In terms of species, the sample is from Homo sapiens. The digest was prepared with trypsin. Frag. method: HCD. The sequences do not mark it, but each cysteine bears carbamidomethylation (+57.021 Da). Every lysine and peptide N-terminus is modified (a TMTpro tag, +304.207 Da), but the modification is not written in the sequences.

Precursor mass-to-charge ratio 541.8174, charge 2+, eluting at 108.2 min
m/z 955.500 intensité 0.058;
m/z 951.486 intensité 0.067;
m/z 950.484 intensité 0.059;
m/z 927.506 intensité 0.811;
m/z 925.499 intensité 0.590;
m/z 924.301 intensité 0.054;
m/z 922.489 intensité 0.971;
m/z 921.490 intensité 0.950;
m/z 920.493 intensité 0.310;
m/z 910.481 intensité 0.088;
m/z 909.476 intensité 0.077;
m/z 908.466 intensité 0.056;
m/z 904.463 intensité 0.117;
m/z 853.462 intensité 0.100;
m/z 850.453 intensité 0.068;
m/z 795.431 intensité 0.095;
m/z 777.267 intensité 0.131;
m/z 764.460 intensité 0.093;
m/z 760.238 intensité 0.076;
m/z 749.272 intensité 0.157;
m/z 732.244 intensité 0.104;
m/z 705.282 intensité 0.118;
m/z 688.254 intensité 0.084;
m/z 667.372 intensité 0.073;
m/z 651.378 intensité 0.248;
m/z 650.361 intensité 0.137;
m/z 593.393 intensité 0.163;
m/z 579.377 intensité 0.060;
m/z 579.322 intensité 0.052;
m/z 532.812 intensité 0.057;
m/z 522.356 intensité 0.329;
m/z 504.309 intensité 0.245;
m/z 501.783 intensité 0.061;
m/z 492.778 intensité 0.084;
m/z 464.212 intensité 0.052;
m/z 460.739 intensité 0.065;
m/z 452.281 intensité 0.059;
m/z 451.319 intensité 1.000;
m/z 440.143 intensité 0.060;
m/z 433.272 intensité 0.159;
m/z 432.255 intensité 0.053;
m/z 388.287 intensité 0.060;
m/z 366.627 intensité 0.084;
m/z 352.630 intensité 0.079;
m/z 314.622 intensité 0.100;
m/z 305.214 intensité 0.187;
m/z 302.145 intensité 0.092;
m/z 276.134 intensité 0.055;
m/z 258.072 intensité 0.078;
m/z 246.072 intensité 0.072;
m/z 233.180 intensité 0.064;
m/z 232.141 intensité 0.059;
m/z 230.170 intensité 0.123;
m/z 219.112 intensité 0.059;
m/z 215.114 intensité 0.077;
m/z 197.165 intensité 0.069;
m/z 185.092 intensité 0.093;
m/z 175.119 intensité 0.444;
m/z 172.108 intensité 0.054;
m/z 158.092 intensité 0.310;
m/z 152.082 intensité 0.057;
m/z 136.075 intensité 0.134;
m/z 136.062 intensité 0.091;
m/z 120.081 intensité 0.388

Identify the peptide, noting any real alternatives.
  QAFLSGR (confident)

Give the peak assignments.
175.12 -> y(1) +R, 232.14 -> y(2) +G, 432.26 -> y(4) +LS, 579.32 -> y(5) +F, 650.36 -> y(6) +A, 433.27 -> b(1) +Q, 504.31 -> b(2) +A, 651.38 -> b(3) +F, 764.46 -> b(4) +L, 158.09 -> y(1)-NH3, 215.11 -> y(2)-NH3, 302.15 -> y(3)-NH3, 532.81 -> parent-H2O++, 120.08 -> imm. F, 305.21 -> intact tag

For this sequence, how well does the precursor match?
The calculated m/z equals 541.8175; accordingly, the error equals -0.2 ppm.

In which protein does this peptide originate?
Aldehyde dehydrogenase family 3 member A2 (ALDH3A2, P51648), residues 10 to 16.

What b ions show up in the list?
b1, b2, b3 and b4.

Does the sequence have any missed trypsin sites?
No missed sites.